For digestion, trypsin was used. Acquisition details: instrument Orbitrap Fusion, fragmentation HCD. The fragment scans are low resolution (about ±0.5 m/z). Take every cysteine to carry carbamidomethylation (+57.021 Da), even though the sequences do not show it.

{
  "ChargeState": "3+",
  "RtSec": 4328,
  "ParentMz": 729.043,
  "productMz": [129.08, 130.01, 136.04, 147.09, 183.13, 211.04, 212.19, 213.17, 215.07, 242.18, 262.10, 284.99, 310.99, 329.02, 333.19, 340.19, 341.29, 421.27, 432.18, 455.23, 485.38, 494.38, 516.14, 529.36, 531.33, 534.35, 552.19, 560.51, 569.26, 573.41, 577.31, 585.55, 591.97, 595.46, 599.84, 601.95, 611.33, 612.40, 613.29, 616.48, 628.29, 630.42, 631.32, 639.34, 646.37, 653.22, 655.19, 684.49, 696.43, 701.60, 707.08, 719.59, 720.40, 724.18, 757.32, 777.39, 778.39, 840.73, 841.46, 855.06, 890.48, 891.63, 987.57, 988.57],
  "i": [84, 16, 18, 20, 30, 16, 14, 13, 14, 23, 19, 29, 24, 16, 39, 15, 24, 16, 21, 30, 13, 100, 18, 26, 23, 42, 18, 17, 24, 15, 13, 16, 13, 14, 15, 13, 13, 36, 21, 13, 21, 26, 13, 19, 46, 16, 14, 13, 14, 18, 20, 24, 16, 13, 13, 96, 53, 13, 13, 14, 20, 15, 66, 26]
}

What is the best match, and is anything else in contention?
1) LKVTSTPNQDNPLMDVVADK (prob. 99%)

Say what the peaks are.
494.38: y9++
777.39: y7
129.08: y1-H2O
987.57: y9
646.37: y6
333.19: y3
612.40: b6-H2O
988.57: y9 M+1
630.42: b6
529.36: b5
341.29: b3
242.18: b2
531.33: y5
432.18: y4
890.48: y8
147.09: y1
639.34: b12-H2O++
262.10: y2
421.27: b8++
599.84: b11++ or y11-H2O++
891.63: y8 M+1
631.32: b6 M+1
841.46: b8

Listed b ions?
b2, b3, b5, b6 and b8.

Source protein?
Superoxide dismutase (HKX05_01565, A0A7Y7UQB7, Sphingomonas sanguinis), residues 137 to 156; number of other genes with the same peptide: 3.